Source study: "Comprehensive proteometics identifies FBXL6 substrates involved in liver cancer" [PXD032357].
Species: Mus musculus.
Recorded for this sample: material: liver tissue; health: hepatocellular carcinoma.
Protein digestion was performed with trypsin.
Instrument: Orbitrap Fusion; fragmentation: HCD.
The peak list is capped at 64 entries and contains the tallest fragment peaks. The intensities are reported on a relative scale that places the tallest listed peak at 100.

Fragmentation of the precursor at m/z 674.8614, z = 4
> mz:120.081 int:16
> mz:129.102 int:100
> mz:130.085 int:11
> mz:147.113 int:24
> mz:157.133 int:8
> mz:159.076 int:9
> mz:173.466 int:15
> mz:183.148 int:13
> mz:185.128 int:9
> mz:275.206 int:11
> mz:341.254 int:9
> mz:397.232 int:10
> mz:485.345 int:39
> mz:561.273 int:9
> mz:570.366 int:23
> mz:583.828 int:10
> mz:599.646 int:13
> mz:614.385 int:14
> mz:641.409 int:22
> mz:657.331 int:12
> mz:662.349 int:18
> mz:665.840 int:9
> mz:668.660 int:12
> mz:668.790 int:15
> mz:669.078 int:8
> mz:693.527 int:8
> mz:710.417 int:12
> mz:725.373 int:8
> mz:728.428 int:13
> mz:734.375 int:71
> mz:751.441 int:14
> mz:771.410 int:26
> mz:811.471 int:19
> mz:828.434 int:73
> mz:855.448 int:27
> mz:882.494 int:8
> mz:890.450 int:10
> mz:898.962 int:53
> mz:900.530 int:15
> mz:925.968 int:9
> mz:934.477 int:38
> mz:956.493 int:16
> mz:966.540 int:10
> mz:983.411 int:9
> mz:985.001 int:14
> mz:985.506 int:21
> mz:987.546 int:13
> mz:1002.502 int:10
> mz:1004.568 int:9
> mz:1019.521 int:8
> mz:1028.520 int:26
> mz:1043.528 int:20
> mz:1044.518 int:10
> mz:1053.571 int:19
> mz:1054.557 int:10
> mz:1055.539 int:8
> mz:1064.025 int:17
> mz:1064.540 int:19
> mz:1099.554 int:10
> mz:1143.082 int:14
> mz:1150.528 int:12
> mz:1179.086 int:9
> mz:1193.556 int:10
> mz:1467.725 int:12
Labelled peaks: 147.113 -> y1 +K, 275.206 -> y2 +K, 485.345 -> y4 +PL, 614.385 -> y5 +E, 751.441 -> y6 +H, 966.540 -> y8 +SQ, 1053.571 -> y9 +S, 583.828 -> y10²⁺ +L, 1467.725 -> y13 +GED, 734.375 -> y13²⁺, 855.448 -> y14²⁺ +K(gg), 898.962 -> y15²⁺ +S, 599.646 -> y15³⁺, 934.477 -> y16²⁺ +A, 985.001 -> y17²⁺ +T, 1028.520 -> y18²⁺ +S, 1064.025 -> y19²⁺ +A, 1099.554 -> y20²⁺ +A, 1143.082 -> y21²⁺ +S, 341.254 -> b3 +KVL, 570.366 -> b6 +ASA, 641.409 -> b7 +A, 728.428 -> b8 +S, 900.530 -> b10 +TA, 987.546 -> b11 +S, 129.102 -> y1-H2O, 130.085 -> y1-NH3, 725.373 -> y13-H2O²⁺, 890.450 -> y15-NH3²⁺, 925.968 -> y16-NH3²⁺, 1019.521 -> y18-H2O²⁺, 1055.539 -> y19-NH3²⁺, 710.417 -> b8-H2O, 811.471 -> b9-H2O, 882.494 -> b10-H2O, 157.133 -> internal LA-CO, 159.076 -> internal AS, 185.128 -> internal LA, 985.506 -> y17²⁺ M+1
Leading candidate: KVLASAASTASK(gg)GEDLSSQHEPLKK - 99%
Modified residues: a diglycine remnant of ubiquitin on K12
Explained intensity: 67%
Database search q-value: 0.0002
Source protein: Solute carrier organic anion transporter family member 2B1 (Slco2b1, Q8BXB6)
Precursor neutral mass: 2695.416 Da
Order taken from the database: K1-L3, G13-D15, S18-Q19, P22-L23